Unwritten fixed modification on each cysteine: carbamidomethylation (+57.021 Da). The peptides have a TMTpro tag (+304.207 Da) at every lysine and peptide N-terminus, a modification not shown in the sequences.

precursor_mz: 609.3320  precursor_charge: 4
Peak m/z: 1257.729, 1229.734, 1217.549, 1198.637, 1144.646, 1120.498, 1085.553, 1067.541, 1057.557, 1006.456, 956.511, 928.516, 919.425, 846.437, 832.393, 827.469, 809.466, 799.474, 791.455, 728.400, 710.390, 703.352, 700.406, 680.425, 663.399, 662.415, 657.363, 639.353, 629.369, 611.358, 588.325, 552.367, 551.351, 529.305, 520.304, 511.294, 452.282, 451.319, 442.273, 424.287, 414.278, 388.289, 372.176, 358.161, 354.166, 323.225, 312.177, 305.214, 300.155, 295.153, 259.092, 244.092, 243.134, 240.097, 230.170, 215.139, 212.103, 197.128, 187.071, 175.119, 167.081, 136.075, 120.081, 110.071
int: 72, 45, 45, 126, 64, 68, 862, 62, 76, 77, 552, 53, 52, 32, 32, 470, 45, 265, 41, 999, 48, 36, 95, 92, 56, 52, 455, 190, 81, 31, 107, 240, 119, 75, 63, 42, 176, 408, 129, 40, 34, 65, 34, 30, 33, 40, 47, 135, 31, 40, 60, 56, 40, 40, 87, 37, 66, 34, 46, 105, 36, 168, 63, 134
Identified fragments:
451.319  y(1) +K
552.367  y(2) +T
680.425  y(3) +Q
809.466  y(4) +E
442.273  b(1) +H
529.305  b(2) +S
657.363  b(3) +Q
728.400  b(4) +A
827.469  b(5) +V
956.511  b(6) +E
1085.553  b(7) +E
1198.637  b(8) +L
662.415  y(3)-H2O
663.399  y(3)-NH3
791.455  y(4)-H2O
511.294  b(2)-H2O
639.353  b(3)-H2O
710.390  b(4)-H2O
1067.541  b(7)-H2O
414.278  a(1)
629.369  a(3)
700.406  a(4)
799.474  a(5)
928.516  a(6)
1057.557  a(7)
187.071  int(AD)
215.139  int(EL-CO)
243.134  int(EL)
244.092  int(DQ)
259.092  int(EE)
300.155  int(AVE)
354.166  int(EEL-H2O)
358.161  int(VEE)
372.176  int(EEL)
110.071  immonium H
305.214  cleaved tag
Sequence: HSQAVEELADQLEQTK (99%)
Error: -0.3 ppm | Explained intensity: 77% | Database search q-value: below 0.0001 | From protein: Myosin-9 (Myh9, Q8VDD5) | Protein's organism: Mus musculus | Observed mass: 2433.299 Da

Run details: organism=Mus musculus. Conditions of this sample: material: chondrocytes; extract: total protein (unenriched); fraction: 06. The protease used was trypsin. The data come from Orbitrap Fusion Lumos.